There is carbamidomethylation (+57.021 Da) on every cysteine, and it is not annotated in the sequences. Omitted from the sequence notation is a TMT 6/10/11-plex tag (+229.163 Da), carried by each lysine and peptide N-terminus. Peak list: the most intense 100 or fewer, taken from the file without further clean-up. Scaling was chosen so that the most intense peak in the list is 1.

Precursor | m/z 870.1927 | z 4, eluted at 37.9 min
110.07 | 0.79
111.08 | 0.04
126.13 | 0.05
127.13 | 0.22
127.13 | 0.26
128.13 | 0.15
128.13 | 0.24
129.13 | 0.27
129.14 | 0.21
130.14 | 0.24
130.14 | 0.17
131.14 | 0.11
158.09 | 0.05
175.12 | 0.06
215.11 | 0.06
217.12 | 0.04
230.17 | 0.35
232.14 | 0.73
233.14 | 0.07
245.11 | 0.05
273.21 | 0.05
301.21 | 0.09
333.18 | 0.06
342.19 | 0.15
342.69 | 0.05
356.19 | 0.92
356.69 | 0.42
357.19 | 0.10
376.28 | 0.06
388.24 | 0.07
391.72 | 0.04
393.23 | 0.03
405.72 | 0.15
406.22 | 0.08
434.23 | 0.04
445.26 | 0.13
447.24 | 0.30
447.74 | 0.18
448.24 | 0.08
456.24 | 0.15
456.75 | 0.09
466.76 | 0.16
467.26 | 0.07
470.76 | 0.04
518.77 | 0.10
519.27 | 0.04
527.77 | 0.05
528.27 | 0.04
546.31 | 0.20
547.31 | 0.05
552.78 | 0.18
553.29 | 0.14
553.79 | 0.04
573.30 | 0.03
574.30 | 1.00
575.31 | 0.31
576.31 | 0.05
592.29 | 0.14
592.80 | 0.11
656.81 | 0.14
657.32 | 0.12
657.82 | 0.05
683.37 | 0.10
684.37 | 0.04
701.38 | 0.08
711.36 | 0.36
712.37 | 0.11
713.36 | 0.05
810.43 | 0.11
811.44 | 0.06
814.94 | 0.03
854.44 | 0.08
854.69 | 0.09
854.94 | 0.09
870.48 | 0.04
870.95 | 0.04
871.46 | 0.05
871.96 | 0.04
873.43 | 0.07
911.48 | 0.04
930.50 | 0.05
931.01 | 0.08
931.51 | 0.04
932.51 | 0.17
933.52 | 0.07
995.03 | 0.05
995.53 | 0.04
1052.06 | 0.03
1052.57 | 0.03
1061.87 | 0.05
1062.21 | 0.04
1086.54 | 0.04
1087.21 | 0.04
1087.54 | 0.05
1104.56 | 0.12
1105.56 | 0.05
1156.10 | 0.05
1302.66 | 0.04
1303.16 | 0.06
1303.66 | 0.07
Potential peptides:
#1 ASGEHVTE[Methyl]EEIESLM[Oxidation]KDGDKNNDGR: moderate
#2 ASGEHVTEE[Methyl]EIESLM[Oxidation]KDGDKNNDGR: very low
From protein: Troponin C, skeletal muscle (Tnnc2, P20801)
Location: 122-146
Species: Mus musculus
Peaks accounted for, taking the likeliest candidate: 175.12 is y(1), 232.14 is y(2), 932.51 is y(6), 466.76 is y(6) 2+, 1104.56 is y(8), 552.78 is y(8) 2+, 301.21 is b(1), 388.24 is b(2), 445.26 is b(3), 574.30 is b(4), 711.36 is b(5), 356.19 is b(5) 2+, 810.43 is b(6), 405.72 is b(6) 2+, 911.48 is b(7), 456.24 is b(7) 2+, 527.77 is b(8) 2+, 592.29 is b(9) 2+, 656.81 is b(10) 2+, 158.09 is y(1)-NH3, 215.11 is y(2)-NH3, 447.24 is b(7)-H2O 2+, 518.77 is b(8)-H2O 2+, 273.21 is a(1), 546.31 is a(4), 683.37 is a(5), 217.12 is internal TE[Methyl]-CO, 245.11 is internal TE[Methyl], 701.38 is internal DKNN, 110.07 is imm. H, 230.17 is whole tag, 126.13 is tag reporter, 127.13 is tag reporter, 127.13 is tag reporter, 128.13 is tag reporter, 128.13 is tag reporter, 129.13 is tag reporter, 129.14 is tag reporter, 130.14 is tag reporter, 130.14 is tag reporter, 131.14 is tag reporter, 111.08 is imm. H iso1, 233.14 is y(2) iso1, 356.69 is b(5) 2+ iso1, 357.19 is b(5) 2+ iso2, 406.22 is b(6) 2+ iso1, 447.74 is b(7)-H2O 2+ iso1, 448.24 is b(7)-H2O 2+ iso2, 456.75 is b(7) 2+ iso1, 467.26 is y(6) 2+ iso1, 519.27 is b(8)-H2O 2+ iso1, 528.27 is b(8) 2+ iso1, 547.31 is a(4) iso1, 553.29 is y(8) 2+ iso1, 553.79 is y(8) 2+ iso2, 575.31 is b(4) iso1, 576.31 is b(4) iso2, 592.80 is b(9) 2+ iso1, 657.32 is b(10) 2+ iso1, 657.82 is b(10) 2+ iso2, 684.37 is a(5) iso1, 712.37 is b(5) iso1, 713.36 is b(5) iso2, 811.44 is b(6) iso1, 933.52 is y(6) iso1, 1105.56 is y(8) iso1

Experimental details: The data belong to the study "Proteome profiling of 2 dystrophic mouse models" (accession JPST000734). Sample: Mus musculus. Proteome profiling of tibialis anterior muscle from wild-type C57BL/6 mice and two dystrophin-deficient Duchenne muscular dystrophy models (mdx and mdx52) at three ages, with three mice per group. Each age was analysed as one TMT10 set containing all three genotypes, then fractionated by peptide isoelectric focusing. Sample conditions: strain: C57BL/6 background; material: tibialis anterior muscle; health: mixed: healthy and Duchenne muscular dystrophy models; time: 16 weeks of age; multiplexed genotypes: wild type, mdx, mdx52 (3 mice each); fraction: IEF fraction 45. The proteins underwent trypsin digestion. Measured on Q Exactive (HCD).